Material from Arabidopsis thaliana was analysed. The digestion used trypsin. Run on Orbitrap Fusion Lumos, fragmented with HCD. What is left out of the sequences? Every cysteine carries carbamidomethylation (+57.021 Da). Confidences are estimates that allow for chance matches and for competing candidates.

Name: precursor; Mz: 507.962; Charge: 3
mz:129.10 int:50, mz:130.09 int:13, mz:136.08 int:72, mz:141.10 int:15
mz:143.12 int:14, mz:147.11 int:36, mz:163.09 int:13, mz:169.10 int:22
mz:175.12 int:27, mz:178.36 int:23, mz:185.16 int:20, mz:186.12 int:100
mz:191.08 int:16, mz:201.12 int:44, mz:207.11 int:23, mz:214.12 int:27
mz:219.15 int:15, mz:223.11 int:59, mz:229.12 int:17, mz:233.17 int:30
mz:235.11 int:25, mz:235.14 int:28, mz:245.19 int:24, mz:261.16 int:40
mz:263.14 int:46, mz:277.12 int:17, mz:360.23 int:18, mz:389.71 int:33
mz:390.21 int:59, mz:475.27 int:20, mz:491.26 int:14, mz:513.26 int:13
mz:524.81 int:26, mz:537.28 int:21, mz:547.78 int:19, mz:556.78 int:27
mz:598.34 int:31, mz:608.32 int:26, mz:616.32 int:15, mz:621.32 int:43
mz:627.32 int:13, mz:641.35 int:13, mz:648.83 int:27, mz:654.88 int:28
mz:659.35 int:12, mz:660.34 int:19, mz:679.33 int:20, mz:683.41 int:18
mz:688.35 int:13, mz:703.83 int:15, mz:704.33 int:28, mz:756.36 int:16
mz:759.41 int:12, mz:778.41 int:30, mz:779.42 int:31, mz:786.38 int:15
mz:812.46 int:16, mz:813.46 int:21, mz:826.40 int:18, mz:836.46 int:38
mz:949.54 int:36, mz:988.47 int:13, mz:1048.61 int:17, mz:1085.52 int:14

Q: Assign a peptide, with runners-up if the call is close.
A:
1) NVLFVISKPDVYK, firm, 99%

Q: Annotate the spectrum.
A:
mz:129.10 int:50 y1-H2O, mz:130.09 int:13 y1-NH3, mz:136.08 int:72 Imm-Y, mz:141.10 int:15 n/a
mz:143.12 int:14 n/a, mz:147.11 int:36 y1, mz:163.09 int:13 n/a, mz:169.10 int:22 n/a
mz:175.12 int:27 n/a, mz:178.36 int:23 n/a, mz:185.16 int:20 n/a, mz:186.12 int:100 a2
mz:191.08 int:16 n/a, mz:201.12 int:44 n/a, mz:207.11 int:23 n/a, mz:214.12 int:27 b2
mz:219.15 int:15 n/a, mz:223.11 int:59 n/a, mz:229.12 int:17 n/a, mz:233.17 int:30 n/a
mz:235.11 int:25 n/a, mz:235.14 int:28 n/a, mz:245.19 int:24 n/a, mz:261.16 int:40 n/a
mz:263.14 int:46 n/a, mz:277.12 int:17 n/a, mz:360.23 int:18 int VLF, mz:389.71 int:33 n/a
mz:390.21 int:59 n/a, mz:475.27 int:20 y8++, mz:491.26 int:14 n/a, mz:513.26 int:13 n/a
mz:524.81 int:26 y9++, mz:537.28 int:21 n/a, mz:547.78 int:19 n/a, mz:556.78 int:27 n/a
mz:598.34 int:31 y10++, mz:608.32 int:26 n/a, mz:616.32 int:15 n/a, mz:621.32 int:43 y5
mz:627.32 int:13 n/a, mz:641.35 int:13 n/a, mz:648.83 int:27 n/a, mz:654.88 int:28 y11++
mz:659.35 int:12 n/a, mz:660.34 int:19 n/a, mz:679.33 int:20 n/a, mz:683.41 int:18 n/a
mz:688.35 int:13 n/a, mz:703.83 int:15 n/a, mz:704.33 int:28 n/a, mz:756.36 int:16 n/a
mz:759.41 int:12 n/a, mz:778.41 int:30 n/a, mz:779.42 int:31 n/a, mz:786.38 int:15 n/a
mz:812.46 int:16 n/a, mz:813.46 int:21 n/a, mz:826.40 int:18 n/a, mz:836.46 int:38 y7
mz:949.54 int:36 y8, mz:988.47 int:13 n/a, mz:1048.61 int:17 y9, mz:1085.52 int:14 n/a

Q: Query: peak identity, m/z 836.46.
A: m/z 836.46 is identified as y7, representing the last 7 residues (SKPDVYK), charge 1+.

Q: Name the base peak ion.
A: The ion a2 accounts for m/z 186.12: the first 2 residues (NV), charge 1+, minus CO.

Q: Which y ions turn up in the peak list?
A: y1, y5, y7, y8, y9, y10 and y11.

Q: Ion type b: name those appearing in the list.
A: b2.